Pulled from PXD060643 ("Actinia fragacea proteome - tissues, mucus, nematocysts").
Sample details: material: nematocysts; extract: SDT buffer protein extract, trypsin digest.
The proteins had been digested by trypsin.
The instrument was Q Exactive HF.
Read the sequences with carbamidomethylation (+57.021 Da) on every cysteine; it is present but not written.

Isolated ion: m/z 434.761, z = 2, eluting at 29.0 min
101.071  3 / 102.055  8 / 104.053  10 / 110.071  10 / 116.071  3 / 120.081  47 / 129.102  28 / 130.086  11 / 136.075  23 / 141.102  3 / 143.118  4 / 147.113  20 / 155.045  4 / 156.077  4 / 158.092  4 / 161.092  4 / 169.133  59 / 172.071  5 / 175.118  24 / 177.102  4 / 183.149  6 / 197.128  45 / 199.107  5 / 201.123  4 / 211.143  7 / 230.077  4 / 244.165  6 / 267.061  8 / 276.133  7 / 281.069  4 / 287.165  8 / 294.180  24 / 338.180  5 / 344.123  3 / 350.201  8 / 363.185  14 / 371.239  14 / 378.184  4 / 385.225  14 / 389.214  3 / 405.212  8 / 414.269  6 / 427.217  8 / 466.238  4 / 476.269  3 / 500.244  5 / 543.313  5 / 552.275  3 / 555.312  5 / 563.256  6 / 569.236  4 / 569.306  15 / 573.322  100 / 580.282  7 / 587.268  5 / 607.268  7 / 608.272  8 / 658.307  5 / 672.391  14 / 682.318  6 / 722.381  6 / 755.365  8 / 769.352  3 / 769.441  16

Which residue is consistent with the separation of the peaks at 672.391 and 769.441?
The residue matching the gap of 97.050 is proline (P), residue mass 97.053.

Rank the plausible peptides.
VPVPLTDK (secure, 99%)

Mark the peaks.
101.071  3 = unknown / 102.055  8 = unknown / 104.053  10 = unknown / 110.071  10 = unknown / 116.071  3 = unknown / 120.081  47 = unknown / 129.102  28 = y1-H2O / 130.086  11 = y1-NH3 / 136.075  23 = unknown / 141.102  3 = unknown / 143.118  4 = unknown / 147.113  20 = y1 / 155.045  4 = unknown / 156.077  4 = unknown / 158.092  4 = unknown / 161.092  4 = unknown / 169.133  59 = a2 / 172.071  5 = unknown / 175.118  24 = unknown / 177.102  4 = unknown / 183.149  6 = int PL-CO / 197.128  45 = b2 / 199.107  5 = unknown / 201.123  4 = unknown / 211.143  7 = int PL / 230.077  4 = unknown / 244.165  6 = unknown / 267.061  8 = unknown / 276.133  7 = unknown / 281.069  4 = unknown / 287.165  8 = y5^2 / 294.180  24 = int PVP / 338.180  5 = unknown / 344.123  3 = unknown / 350.201  8 = unknown / 363.185  14 = y3 / 371.239  14 = unknown / 378.184  4 = unknown / 385.225  14 = y7^2 / 389.214  3 = unknown / 405.212  8 = unknown / 414.269  6 = unknown / 427.217  8 = int PLTD / 466.238  4 = unknown / 476.269  3 = y4 / 500.244  5 = unknown / 543.313  5 = unknown / 552.275  3 = unknown / 555.312  5 = y5-H2O / 563.256  6 = unknown / 569.236  4 = unknown / 569.306  15 = unknown / 573.322  100 = y5 / 580.282  7 = unknown / 587.268  5 = unknown / 607.268  7 = unknown / 608.272  8 = unknown / 658.307  5 = unknown / 672.391  14 = y6 / 682.318  6 = unknown / 722.381  6 = unknown / 755.365  8 = unknown / 769.352  3 = unknown / 769.441  16 = y7